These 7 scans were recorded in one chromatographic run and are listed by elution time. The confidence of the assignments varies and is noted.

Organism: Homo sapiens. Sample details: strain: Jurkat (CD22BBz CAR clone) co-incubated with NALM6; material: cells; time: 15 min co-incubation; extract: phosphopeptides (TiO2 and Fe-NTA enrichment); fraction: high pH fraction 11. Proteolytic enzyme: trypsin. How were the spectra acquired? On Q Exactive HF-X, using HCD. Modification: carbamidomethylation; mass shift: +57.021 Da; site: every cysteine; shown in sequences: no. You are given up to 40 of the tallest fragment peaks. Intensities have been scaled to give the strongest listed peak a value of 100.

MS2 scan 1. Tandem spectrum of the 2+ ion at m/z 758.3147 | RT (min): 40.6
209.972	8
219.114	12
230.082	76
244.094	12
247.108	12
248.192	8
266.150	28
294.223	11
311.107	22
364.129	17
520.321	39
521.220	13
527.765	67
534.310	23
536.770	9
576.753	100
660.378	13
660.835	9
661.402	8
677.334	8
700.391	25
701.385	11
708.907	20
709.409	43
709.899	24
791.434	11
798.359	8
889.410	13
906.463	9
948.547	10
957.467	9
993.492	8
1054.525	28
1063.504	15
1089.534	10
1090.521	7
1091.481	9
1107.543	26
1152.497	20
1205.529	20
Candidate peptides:
  YM(ox)NSDTTS(ph)PELR(+6) 80%
  YM(ox)NSDT(ph)TSPELR(+6) 10%
  YM(ox)NSDTT(ph)SPELR(+6) 10%
These differ only in where the modification sits.
Peaks accounted for under the best match: 247.108 is b2-CH4SO+, 294.223 is y2+, 311.107 is b2+, 520.321 is y4+, 791.434 is y7-H3PO4+, 889.410 is y7+, 906.463 is y8-H3PO4+, 993.492 is y9-H3PO4+, 1091.481 is y9+, 1107.543 is y10-H3PO4+, 1205.529 is y10+

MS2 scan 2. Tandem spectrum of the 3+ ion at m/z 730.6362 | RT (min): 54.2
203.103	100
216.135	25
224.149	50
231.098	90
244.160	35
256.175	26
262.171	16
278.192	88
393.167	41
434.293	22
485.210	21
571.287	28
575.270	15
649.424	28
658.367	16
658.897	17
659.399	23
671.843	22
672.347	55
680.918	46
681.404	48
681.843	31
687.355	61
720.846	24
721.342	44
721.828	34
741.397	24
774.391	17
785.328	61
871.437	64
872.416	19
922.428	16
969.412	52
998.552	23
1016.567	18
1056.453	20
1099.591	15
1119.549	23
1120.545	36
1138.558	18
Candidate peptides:
  TEMDK(+4)S(ph)PFNSPSPQDS(ph)PR(+6) 75%
  TEMDK(+4)SPFNS(ph)PSPQDS(ph)PR(+6) 10%
These differ only in where the modification sits.
Peaks accounted for under the best match: 203.103 is a2+, 231.098 is b2+, 278.192 is y2+, 393.167 is y6++, 485.210 is y8++, 687.355 is y6-H3PO4+, 785.328 is y6+, 871.437 is y8-H3PO4+, 922.428 is b8-H3PO4+, 969.412 is y8+, 1056.453 is y9+

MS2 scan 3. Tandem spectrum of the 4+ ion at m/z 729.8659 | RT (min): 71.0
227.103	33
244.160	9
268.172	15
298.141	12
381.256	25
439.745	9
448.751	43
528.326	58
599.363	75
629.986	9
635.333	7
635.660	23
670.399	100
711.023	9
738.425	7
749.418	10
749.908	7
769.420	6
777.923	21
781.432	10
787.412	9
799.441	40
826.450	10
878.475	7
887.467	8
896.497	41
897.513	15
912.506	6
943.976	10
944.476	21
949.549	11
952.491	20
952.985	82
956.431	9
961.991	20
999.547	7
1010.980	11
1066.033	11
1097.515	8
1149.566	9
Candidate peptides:
  K(+4)EK(+4)PELSEPSHLNGPS(ph)SDPEAAFLSR(+6) 60%
  K(+4)EK(+4)PELSEPSHLNGPSS(ph)DPEAAFLSR(+6) 25%
These differ only in where the modification sits.
Peaks accounted for under the best match: 227.103 is PE internal, 244.160 is b2-H2O+, 268.172 is y2+, 298.141 is PEA internal, 381.256 is y3+, 439.745 is y8-H2O++, 448.751 is y8++, 528.326 is y4+, 599.363 is y5+, 670.399 is y6+, 749.418 is b13++, 777.923 is b14++, 781.432 is y7-H2O+, 799.441 is y7+, 826.450 is b15++, 896.497 is y8+, 949.549 is b8+, 961.991 is b18-H3PO4++, 1010.980 is b18++

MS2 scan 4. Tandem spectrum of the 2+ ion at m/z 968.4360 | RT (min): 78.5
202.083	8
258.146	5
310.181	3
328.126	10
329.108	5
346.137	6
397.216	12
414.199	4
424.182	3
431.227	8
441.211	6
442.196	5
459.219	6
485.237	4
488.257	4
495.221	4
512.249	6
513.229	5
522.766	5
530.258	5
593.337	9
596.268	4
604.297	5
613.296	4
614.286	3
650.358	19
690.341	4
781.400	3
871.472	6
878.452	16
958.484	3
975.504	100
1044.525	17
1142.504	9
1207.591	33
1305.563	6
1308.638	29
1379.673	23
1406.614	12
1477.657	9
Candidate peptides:
  SNSGLATYS(ph)PPMGPVSER(+6) 99%
Peaks accounted for: 202.083 is b2+, 258.146 is SGL internal, 310.181 is y2+, 328.126 is b4-H2O+, 329.108 is b4-NH3+, 346.137 is b4+, 397.216 is y3+, 431.227 is a5+, 441.211 is b5-H2O+, 442.196 is b5-NH3+, 459.219 is b5+, 488.257 is y9++, 512.249 is b6-H2O+, 513.229 is b6-NH3+, 522.766 is y10-H3PO4++, 530.258 is b6+, 593.337 is y5+, 604.297 is y11-H3PO4++, 613.296 is b7-H2O+, 614.286 is b7-NH3+, 650.358 is y6+, 690.341 is y13-H3PO4++, 781.400 is y7+, 878.452 is y8+, 958.484 is y9-NH3+, 975.504 is y9+, 1044.525 is y10-H3PO4+, 1142.504 is y10+, 1207.591 is y11-H3PO4+, 1305.563 is y11+, 1308.638 is y12-H3PO4+, 1379.673 is y13-H3PO4+, 1406.614 is y12+, 1477.657 is y13+

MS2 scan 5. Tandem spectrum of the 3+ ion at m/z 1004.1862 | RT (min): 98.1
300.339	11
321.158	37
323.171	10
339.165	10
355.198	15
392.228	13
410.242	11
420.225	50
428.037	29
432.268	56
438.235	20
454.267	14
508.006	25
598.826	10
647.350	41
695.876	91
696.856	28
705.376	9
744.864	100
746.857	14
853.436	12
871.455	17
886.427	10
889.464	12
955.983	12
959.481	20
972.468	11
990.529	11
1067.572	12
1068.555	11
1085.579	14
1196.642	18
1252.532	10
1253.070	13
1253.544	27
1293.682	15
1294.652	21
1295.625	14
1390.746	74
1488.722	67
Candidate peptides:
  AVTTVTQSTPVPGPSVPPPEELQVS(ph)PGPR(+6) 90%
Peaks accounted for: 339.165 is PGPS internal, 355.198 is b4-H2O+, 432.268 is y4+, 438.235 is PGPSV internal, 454.267 is b5-H2O+, 598.826 is y11-H3PO4++, 647.350 is y12-H3PO4++, 695.876 is y13-H3PO4++, 744.864 is y13++, 871.455 is b9-H2O+, 889.464 is b9+, 1067.572 is b11-H2O+, 1068.555 is b11-NH3+, 1085.579 is b11+, 1196.642 is y11-H3PO4+, 1293.682 is y12-H3PO4+, 1390.746 is y13-H3PO4+, 1488.722 is y13+

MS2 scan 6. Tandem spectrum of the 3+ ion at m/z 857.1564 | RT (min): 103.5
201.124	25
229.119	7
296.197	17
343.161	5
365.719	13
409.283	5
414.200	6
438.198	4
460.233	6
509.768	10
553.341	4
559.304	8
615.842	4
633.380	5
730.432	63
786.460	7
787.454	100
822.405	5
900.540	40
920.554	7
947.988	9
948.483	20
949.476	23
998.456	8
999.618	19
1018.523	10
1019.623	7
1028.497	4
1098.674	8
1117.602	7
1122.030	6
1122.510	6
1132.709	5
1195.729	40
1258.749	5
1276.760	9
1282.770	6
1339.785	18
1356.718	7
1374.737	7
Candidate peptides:
  AT(ph)PTK(+4)APAPVVLGSPVVLGPPVGQAR(+6) 80%
  ATPT(ph)K(+4)APAPVVLGSPVVLGPPVGQAR(+6) 20%
These differ only in where the modification sits.
Peaks accounted for under the best match: 296.197 is PVV internal, 365.719 is y7++, 409.283 is PVVL internal, 460.233 is b9++, 509.768 is b10++, 559.304 is b11++, 615.842 is b12++, 633.380 is y6+, 730.432 is y7+, 787.454 is y8+, 822.405 is b8+, 900.540 is y9+, 920.554 is b10-H3PO4+, 999.618 is y10+, 1018.523 is b10+, 1019.623 is b11-H3PO4+, 1098.674 is y11+, 1117.602 is b11+, 1132.709 is b12-H3PO4+, 1195.729 is y12+, 1276.760 is b14-H3PO4+, 1282.770 is y13+, 1339.785 is y14+, 1356.718 is b14-H2O+, 1374.737 is b14+

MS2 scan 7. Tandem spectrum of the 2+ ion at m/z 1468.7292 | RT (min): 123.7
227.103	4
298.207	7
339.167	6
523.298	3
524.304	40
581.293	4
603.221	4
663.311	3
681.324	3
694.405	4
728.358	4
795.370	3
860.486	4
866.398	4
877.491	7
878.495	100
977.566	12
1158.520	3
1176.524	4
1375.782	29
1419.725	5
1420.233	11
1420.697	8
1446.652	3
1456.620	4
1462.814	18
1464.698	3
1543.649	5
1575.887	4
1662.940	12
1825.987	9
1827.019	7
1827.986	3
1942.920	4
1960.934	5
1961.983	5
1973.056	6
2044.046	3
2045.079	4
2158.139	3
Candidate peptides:
  TPAS(ph)PSSANAFYSLSPSTLVPSGLPEFK(+4) 65%
  T(ph)PASPSSANAFYSLSPSTLVPSGLPEFK(+4) 15%
  TPASPS(ph)SANAFYSLSPSTLVPSGLPEFK(+4) 5%
These differ only in where the modification sits.
Peaks accounted for under the best match: 227.103 is PE internal, 298.207 is y2+, 339.167 is b4-H3PO4+, 524.304 is y4+, 581.293 is PSGLPE internal, 603.221 is b6-H2O+, 681.324 is b8-H3PO4+, 694.405 is y6+, 795.370 is b9-H3PO4+, 860.486 is y8-H2O+, 866.398 is b10-H3PO4+, 878.495 is y8+, 977.566 is y9+, 1176.524 is b12-H3PO4+, 1375.782 is y13+, 1419.725 is parent-H3PO4++, 1420.233 is parent-H3PO4++ 13C, 1456.620 is b14-H2O+, 1462.814 is y14+, 1543.649 is b15-H2O+, 1575.887 is y15+, 1662.940 is y16+, 1825.987 is y17+, 1973.056 is y18+, 2158.139 is y20+